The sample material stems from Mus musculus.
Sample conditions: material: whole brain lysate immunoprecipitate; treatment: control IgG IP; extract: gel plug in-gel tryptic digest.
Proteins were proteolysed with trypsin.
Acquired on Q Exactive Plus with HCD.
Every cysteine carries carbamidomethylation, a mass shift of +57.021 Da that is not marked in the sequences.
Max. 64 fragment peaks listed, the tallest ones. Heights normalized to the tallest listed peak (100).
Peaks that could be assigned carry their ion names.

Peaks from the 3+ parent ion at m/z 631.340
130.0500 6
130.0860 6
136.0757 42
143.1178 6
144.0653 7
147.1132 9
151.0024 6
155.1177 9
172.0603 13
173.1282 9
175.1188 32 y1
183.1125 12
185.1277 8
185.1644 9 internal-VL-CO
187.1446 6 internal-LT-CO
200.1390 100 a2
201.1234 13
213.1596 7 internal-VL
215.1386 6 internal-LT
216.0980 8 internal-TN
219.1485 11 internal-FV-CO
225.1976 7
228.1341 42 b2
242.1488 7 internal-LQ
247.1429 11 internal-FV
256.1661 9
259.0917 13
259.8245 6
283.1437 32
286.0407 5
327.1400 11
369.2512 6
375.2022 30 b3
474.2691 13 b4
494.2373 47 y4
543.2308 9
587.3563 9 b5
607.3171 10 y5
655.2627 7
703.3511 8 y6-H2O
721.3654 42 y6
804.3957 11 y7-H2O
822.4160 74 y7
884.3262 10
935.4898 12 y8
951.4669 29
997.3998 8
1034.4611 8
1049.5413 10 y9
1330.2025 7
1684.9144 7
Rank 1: NIFVLQQNLTNITMSR (prob. 0.99)
Elemental formula: C82H138N24O25S; Backbone bonds with an ion: 11 of 15; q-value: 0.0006; Source protein: Exocyst complex component 4 (Exoc4, O35382); Taxon: Mus musculus; Order taken from the database: N1-I2, T13-S15